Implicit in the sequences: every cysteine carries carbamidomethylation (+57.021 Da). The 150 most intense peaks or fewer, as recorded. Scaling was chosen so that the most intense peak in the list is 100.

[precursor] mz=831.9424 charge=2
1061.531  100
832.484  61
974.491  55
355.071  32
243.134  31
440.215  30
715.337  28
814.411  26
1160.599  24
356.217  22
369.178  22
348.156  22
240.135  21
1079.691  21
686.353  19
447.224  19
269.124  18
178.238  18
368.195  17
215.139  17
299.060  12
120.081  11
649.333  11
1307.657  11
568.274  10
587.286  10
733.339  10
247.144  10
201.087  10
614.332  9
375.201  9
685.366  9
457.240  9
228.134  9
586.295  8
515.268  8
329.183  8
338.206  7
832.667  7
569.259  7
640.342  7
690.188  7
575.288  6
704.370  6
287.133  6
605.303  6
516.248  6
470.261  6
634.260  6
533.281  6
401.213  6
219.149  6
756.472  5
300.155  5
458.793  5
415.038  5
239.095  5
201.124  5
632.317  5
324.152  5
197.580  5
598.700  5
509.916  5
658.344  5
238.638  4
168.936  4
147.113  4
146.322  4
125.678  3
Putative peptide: ELLFVSPEVTQCIK
Estimated confidence: 0.99
Other contenders: none
Mods: only the fixed ones; Elemental formula: C75H123N17O23S; Intensity explained: 32%; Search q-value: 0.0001; Measured neutral mass: 1661.870 Da; Order not fixed by the main ion series: E1-L2, P7-V9, T10-I13
What each peak is:
120.081: immonium F
147.113: y1
215.139: a2
243.134: b2
329.183: internal VTQ
338.206: b3-H2O
356.217: b3
649.333: y5
974.491: y8
1061.531: y9
1160.599: y10
1307.657: y11

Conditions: Organisms in this study: Spodoptera frugiperda and Trichoplusia ni. The digest was prepared with trypsin. Fragments with a clear isotope pattern were recalculated as singly charged ions.